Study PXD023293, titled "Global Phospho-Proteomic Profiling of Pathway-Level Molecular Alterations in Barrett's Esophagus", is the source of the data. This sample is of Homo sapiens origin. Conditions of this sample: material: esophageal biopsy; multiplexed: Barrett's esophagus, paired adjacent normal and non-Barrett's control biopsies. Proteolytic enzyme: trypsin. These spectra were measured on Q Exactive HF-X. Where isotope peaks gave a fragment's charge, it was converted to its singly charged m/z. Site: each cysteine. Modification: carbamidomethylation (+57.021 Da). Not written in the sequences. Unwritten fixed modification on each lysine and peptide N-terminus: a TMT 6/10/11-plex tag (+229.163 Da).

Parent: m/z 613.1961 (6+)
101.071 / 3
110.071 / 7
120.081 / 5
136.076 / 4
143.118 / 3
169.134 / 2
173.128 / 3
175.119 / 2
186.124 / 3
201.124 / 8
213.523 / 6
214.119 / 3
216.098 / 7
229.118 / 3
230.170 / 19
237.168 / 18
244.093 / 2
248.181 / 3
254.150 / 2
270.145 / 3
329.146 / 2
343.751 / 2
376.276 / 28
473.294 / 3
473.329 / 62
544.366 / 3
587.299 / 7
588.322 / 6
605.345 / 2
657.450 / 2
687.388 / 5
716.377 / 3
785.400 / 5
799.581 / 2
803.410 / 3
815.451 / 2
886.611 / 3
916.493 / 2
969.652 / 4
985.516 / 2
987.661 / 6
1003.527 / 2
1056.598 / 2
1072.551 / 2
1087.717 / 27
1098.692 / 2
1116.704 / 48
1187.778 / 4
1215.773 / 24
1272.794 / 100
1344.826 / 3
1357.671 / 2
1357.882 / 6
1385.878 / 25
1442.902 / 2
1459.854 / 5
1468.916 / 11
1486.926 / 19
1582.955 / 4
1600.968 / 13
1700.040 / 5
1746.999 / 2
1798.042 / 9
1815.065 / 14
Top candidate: VKISTEVGITNVDLSTVDKDQSIAPK [0.99]
PTMs: only the fixed ones
Calculated mass: 3673.1325 Da
Error: +0.1 ppm
Matched intensity: 84%
Bond coverage: 19 of 25
Protein match: Dolichyl-diphosphooligosaccharide--protein glycosyltransferase subunit 2 (RPN2, P04844)
Protein positions: 367-392
Order not fixed by the main ion series: V1-K2, S15-V17, K19-S22
Explained peaks: {"y(1)": 376.276, "y(2)": 473.329, "y(2)^2": 237.168, "y(3)": 544.366, "y(4)": 657.450, "y(8)": 1344.826, "y(9)": 1459.854, "y(12)": 1746.999, "b(2)^2": 343.751, "b(3)": 799.581, "b(4)": 886.611, "b(5)": 987.661, "b(6)": 1116.704, "b(7)": 1215.773, "b(8)": 1272.794, "b(9)": 1385.878, "b(10)": 1486.926, "b(11)": 1600.968, "b(12)": 1700.040, "b(13)": 1815.065, "b(5)-H2O": 969.652, "b(6)-H2O": 1098.692, "b(10)-H2O": 1468.916, "b(11)-H2O": 1582.955, "b(13)-NH3": 1798.042, "a(7)": 1187.778, "a(9)": 1357.882, "internal IS-CO": 173.128, "internal NV-CO": 186.124, "internal IS": 201.124, "internal NV": 214.119, "internal TN": 216.098, "internal EV": 229.118, "internal DQ": 244.093, "internal NVD": 329.146, "internal DK": 473.294, "internal DKD": 588.322, "internal VDKD": 687.388, "internal DKDQ": 716.377, "imm. Q": 101.071, "intact tag": 230.170}